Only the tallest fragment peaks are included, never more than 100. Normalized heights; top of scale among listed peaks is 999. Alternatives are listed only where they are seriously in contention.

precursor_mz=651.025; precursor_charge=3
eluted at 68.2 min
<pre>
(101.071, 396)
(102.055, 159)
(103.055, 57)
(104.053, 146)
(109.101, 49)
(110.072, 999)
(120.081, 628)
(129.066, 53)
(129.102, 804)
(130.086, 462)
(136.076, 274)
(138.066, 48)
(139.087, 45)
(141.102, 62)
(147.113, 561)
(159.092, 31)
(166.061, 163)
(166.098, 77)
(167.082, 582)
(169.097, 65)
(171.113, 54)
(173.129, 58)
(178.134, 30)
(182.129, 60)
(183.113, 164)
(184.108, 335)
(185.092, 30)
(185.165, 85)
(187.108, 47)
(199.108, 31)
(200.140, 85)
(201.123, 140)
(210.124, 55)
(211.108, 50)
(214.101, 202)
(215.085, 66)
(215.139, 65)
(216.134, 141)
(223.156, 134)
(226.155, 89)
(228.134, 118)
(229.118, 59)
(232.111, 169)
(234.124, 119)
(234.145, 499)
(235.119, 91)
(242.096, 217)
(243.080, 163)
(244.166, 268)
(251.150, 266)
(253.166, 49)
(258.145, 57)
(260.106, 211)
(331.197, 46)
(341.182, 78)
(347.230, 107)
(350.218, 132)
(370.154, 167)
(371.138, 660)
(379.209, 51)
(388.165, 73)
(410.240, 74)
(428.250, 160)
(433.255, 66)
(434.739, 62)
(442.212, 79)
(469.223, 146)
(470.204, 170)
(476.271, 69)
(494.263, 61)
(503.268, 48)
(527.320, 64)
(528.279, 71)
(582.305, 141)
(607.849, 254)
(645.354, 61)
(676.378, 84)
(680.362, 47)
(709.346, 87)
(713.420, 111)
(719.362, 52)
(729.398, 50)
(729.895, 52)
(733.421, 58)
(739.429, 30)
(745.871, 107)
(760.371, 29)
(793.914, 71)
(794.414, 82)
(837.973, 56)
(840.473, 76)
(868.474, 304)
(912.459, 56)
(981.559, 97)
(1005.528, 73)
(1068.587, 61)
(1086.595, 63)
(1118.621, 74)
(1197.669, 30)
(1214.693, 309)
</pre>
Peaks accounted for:
m/z 147.113: y1 +K
m/z 234.145: y2 +S
m/z 347.230: y3 +L
m/z 476.271: y4 +E
m/z 410.240: y7(2+) +MLV
m/z 1214.693: y11
m/z 607.849: y11(2+)
m/z 676.378: y12(2+) +H
m/z 260.106: b2 +QM
m/z 388.165: b3 +Q
m/z 129.102: y1-H2O
m/z 130.086: y1-NH3
m/z 216.134: y2-H2O
m/z 1197.669: y11-NH3
m/z 837.973: y15-NH3(2+)
m/z 242.096: b2-H2O
m/z 243.080: b2-NH3
m/z 370.154: b3-H2O
m/z 371.138: b3-NH3
m/z 469.223: b4-H2O
m/z 470.204: b4-NH3
m/z 582.305: b5-H2O
m/z 719.362: b6-H2O
m/z 729.398: b13-H2O(2+)
m/z 729.895: b13-NH3(2+)
m/z 793.914: b14-H2O(2+)
m/z 794.414: b14-NH3(2+)
m/z 101.071: a1
m/z 232.111: a2
m/z 645.354: prec-NH3(3+)
m/z 141.102: internal PA-CO
m/z 169.097: internal PA
m/z 173.129: internal LS-CO
m/z 183.113: internal LS-H2O
m/z 200.140: internal QV-CO
m/z 201.123: internal LS
m/z 211.108: internal VE-H2O
m/z 223.156: internal LH-CO
m/z 228.134: internal QV
m/z 229.118: internal VE
m/z 235.119: internal HP
m/z 251.150: internal LH
m/z 350.218: internal VLH
m/z 102.055: imm E
m/z 104.053: imm M
m/z 110.072: imm H
Sequence: QMQVLHPAARMLVELSK (confidence 99%)
Modified residues: none; Bond coverage: 9 of 16; Source protein: T-complex protein 1 subunit delta (Cct4, P80315); Location: 80-96; Species: Mus musculus; Precursor neutral mass: 1950.053 Da; Order not fixed by the main ion series: Q1-M2, V4-L5, P7-R10, M11-V13

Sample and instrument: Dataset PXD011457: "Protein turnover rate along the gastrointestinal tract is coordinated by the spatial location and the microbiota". Species sampled: Mus musculus. Conditions of this sample: fraction: SAX fraction pH 3. Digested with trypsin. These are HCD spectra.